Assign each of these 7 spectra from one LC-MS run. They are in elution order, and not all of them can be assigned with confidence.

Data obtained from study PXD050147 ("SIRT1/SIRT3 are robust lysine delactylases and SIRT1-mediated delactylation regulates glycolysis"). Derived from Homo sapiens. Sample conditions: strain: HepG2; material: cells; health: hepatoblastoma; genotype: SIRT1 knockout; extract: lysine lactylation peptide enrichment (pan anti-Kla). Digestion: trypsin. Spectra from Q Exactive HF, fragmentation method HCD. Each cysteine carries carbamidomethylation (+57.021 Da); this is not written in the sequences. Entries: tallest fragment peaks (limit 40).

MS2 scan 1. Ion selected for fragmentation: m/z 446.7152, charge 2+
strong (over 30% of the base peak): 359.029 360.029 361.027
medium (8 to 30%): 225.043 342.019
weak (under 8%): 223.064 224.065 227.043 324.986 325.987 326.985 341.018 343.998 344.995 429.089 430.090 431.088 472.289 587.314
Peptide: ASM[+15.9949]DPK[+72.0211]R
ID confidence: 40%
Neutral mass: 891.416 Da
Fragment matches:
| m/z | ion |
|---|---|
| 472.289 | y3 |
| 587.314 | y4 |

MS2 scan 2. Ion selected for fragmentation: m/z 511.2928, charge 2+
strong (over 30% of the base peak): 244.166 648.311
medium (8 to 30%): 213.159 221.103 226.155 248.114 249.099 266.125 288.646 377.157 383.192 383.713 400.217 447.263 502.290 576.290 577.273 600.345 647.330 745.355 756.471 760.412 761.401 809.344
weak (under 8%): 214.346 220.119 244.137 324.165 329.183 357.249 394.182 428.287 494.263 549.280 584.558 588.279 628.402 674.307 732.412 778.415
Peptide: QHQK[+72.0211]ALPK
ID confidence: 75%
Neutral mass: 1020.571 Da
Fragment matches:
| m/z | ion |
|---|---|
| 244.166 | y2 |
| 357.249 | y3 |
| 428.287 | y4 |
| 628.402 | y5 |
| 756.471 | y6 |
| 447.263 | y7++ |
| 266.125 | b2 |
| 394.182 | b3 |
| 778.415 | b6 |
| 226.155 | y2-H2O |
| 248.114 | b2-H2O |
| 249.099 | b2-NH3 |
| 377.157 | b3-NH3 |
| 576.290 | b4-H2O |
| 577.273 | b4-NH3 |
| 288.646 | b4-H2O++ |
| 647.330 | b5-H2O |
| 648.311 | b5-NH3 |
| 324.165 | b5-H2O++ |
| 760.412 | b6-H2O |
| 761.401 | b6-NH3 |
| 502.290 | prec-H2O++ |
| 329.183 | internal-QK[+72.0211] |
| 400.217 | internal-QK[+72.0211]A |

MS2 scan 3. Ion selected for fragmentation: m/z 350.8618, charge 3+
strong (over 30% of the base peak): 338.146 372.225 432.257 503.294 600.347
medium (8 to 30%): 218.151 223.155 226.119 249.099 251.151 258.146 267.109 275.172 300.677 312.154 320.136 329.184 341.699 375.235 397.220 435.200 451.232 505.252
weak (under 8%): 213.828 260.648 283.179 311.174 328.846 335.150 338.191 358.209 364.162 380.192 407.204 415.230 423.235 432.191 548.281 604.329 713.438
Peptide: AEHIPAGK[+72.0211]R
ID confidence: 75%
Neutral mass: 1049.564 Da
Fragment matches:
| m/z | ion |
|---|---|
| 375.235 | y2 |
| 432.257 | y3 |
| 503.294 | y4 |
| 600.347 | y5 |
| 300.677 | y5++ |
| 713.438 | y6 |
| 338.146 | b3 |
| 451.232 | b4 |
| 226.119 | b4++ |
| 548.281 | b5 |
| 358.209 | y2-NH3 |
| 415.230 | y3-NH3 |
| 320.136 | b3-H2O |
| 423.235 | a4 |
| 223.155 | internal-HI-CO |
| 249.099 | internal-EH-H2O |
| 251.151 | internal-HI |
| 258.146 | internal-GK[+72.0211] |
| 267.109 | internal-EH |
| 329.184 | internal-AGK[+72.0211] |
| 380.192 | internal-EHI |

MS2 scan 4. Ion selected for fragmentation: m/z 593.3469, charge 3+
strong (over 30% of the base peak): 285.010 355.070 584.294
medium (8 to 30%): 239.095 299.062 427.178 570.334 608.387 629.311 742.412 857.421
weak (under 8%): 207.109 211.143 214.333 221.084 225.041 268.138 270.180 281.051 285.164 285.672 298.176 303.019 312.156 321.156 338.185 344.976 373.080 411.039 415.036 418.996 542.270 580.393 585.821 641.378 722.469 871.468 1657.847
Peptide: QRPLLPK[+72.0211]ETAPAVQR with an M+2 precursor
ID confidence: 40%
Neutral mass: 1777.019 Da (M+2 peak)
Fragment matches:
| m/z | ion |
|---|---|
| 570.334 | y5 |
| 285.672 | y5++ |
| 641.378 | y6 |
| 742.412 | y7 |
| 871.468 | y8 |
| 285.164 | b2 |
| 608.387 | b5 |
| 268.138 | b2-NH3 |
| 580.393 | a5 |

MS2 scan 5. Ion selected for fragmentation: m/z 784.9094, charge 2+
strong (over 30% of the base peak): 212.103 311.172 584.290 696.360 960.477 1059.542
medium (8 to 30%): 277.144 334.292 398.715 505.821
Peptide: GAAPNVVYTYTGK[+72.0211]R
ID confidence: 35%
Neutral mass: 1567.804 Da
Fragment matches:
| m/z | ion |
|---|---|
| 696.360 | y5 |
| 960.477 | y7 |
| 1059.542 | y8 |
| 212.103 | internal-PN |
| 311.172 | internal-PNV |

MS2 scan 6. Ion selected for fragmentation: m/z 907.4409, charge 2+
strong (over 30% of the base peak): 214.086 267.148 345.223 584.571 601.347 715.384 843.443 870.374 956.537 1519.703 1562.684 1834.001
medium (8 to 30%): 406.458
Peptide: FFSDCK[+72.0211]IQNGAQGIR with an M+1 precursor
ID confidence: 40%
Neutral mass: 1812.867 Da (M+1 peak)
Fragment matches:
| m/z | ion |
|---|---|
| 345.223 | y3 |
| 601.347 | y6 |
| 715.384 | y7 |
| 843.443 | y8 |
| 956.537 | y9 |
| 267.148 | a2 |

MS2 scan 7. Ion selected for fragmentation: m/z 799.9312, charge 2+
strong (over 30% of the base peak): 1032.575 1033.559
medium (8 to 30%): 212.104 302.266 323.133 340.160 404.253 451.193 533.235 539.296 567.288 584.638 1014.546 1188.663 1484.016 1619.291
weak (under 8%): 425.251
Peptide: NPQAGVPPFSSLK[+72.0211]GK
ID confidence: 40%
Neutral mass: 1597.848 Da
Fragment matches:
| m/z | ion |
|---|---|
| 404.253 | y3 |
| 1032.575 | y9 |
| 1188.663 | y11 |
| 212.104 | b2 |
| 340.160 | b3 |
| 567.288 | b6 |
| 323.133 | b3-NH3 |
| 451.193 | b5-NH3 |
| 539.296 | a6 |